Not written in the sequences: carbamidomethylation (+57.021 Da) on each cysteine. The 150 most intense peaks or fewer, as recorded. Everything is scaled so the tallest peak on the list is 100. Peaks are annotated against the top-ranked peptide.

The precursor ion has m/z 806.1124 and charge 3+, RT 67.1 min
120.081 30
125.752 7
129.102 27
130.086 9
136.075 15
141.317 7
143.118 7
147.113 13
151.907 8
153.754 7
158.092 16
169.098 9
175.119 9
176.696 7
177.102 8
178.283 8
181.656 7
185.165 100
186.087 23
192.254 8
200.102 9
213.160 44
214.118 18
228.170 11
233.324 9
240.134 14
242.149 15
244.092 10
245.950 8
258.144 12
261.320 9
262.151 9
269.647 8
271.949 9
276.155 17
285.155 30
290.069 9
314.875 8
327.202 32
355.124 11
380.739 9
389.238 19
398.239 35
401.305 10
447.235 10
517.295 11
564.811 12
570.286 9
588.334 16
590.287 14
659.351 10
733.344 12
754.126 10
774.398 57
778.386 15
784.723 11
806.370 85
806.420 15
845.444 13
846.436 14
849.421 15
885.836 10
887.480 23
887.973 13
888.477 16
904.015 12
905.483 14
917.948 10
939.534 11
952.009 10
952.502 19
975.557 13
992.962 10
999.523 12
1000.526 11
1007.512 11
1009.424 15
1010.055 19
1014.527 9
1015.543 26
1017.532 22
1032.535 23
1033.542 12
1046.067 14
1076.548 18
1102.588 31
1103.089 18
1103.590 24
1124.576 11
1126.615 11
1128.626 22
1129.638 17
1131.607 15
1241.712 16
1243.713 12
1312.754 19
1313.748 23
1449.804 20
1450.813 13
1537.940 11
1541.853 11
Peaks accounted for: y1-H2O 129.102, y1-NH3 130.086, y1 147.113, NA-CO internal 158.092, a2 185.165, NA internal 186.087, AQ internal 200.102, b2 213.160, VN internal 214.118, LQ internal 242.149, QD internal 244.092, y2-H2O 258.144, y2 276.155, VNA internal 285.155, b3 327.202, y3 389.238, b4 398.239, y4 517.295, y10++ 564.811, y5 588.334, y7 774.398, y8 887.480, y8 M+1 888.477, y18++ 1010.055, y9 1015.543, y20++ 1102.588, y20++ M+1 1103.089, y20++ M+2 1103.590, b21-H2O++ 1126.615, y10 1128.626, y10 M+1 1129.638, y11 1241.712, y12 1312.754, y12 M+1 1313.748, y13 1449.804, y13 M+1 1450.813
Best hit: LVNAVQQDVHAILQLGEAQIEK, 0.99
Formula: C106H178N30O34
Precursor error: +1.3 ppm
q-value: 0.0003
Source protein: RNA polymerase-associated protein RapA (rapA, P60241)
Position in protein: 876-897
Residues whose order the peaks leave open: L1-V2, V5-V9, G16-E17

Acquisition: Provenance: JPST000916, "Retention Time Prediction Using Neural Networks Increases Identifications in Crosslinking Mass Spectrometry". Taxon: Escherichia coli. The study develops a neural network (xiRT) to predict chromatographic retention times of crosslinked peptides and uses them to rescore crosslink identifications. Data come from a DSS-crosslinked E. coli lysate separated by SEC, SCX, hSAX and reversed-phase chromatography, and from a crosslinked Fanconi anaemia monoubiquitin ligase complex separated by SCX and reversed phase. Protein digestion was performed with trypsin. Acquired on Q Exactive.